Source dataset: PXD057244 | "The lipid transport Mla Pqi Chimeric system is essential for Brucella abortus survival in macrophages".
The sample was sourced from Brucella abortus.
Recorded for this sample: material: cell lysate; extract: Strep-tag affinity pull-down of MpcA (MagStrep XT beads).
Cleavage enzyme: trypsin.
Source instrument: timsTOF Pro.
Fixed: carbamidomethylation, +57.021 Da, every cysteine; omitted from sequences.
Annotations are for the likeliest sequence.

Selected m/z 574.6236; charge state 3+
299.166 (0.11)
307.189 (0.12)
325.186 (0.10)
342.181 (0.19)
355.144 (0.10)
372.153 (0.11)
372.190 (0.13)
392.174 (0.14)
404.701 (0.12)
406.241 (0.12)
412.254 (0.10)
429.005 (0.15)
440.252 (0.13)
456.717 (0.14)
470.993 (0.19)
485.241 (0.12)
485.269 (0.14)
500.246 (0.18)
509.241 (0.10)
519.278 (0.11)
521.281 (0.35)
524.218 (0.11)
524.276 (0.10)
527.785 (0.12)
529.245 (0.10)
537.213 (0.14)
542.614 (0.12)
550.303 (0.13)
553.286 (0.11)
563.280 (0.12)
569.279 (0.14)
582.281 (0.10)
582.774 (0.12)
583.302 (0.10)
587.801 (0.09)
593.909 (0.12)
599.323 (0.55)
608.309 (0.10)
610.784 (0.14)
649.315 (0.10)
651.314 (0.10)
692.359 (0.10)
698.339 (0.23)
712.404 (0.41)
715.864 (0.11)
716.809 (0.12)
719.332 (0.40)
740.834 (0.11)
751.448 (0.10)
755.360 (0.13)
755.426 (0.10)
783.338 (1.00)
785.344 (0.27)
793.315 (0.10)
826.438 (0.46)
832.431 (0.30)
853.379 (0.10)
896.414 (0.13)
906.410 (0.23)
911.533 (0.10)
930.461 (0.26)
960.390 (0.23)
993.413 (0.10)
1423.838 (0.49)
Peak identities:
| m/z | ion |
|---|---|
| 325.19 | b3-H2O |
| 342.18 | int(GGLN) |
| 392.17 | y6^2 |
| 485.27 | b5 |
| 519.28 | b11-NH3^2 |
| 521.28 | y4 |
| 524.28 | b6-H2O |
| 527.79 | b11^2 |
| 553.29 | y9-H2O^2 |
| 582.28 | b7-NH3 |
| 599.32 | b7 |
| 610.78 | y11-NH3^2 |
| 649.32 | b13-H2O^2 |
| 712.40 | b8 |
| 783.34 | y6 |
| 826.44 | b9 |
| 832.43 | y7-CH4SO |
| 896.41 | y7 |
Sequence: VKDAAGGLNIDM(ox)NM(ox)LK
Certainty: probable
Also possible: none found
PTMs: oxidation on M12 and oxidation on M14; Chemical formula: C71H124N20O25S2; Calculated monoisotopic mass: 1720.8488 Da; Precursor error: +0.1 ppm; Matched intensity: 41%; Bond coverage: 7 of 15; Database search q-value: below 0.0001; Species: Brucella abortus; Neutral mass: 1720.849 Da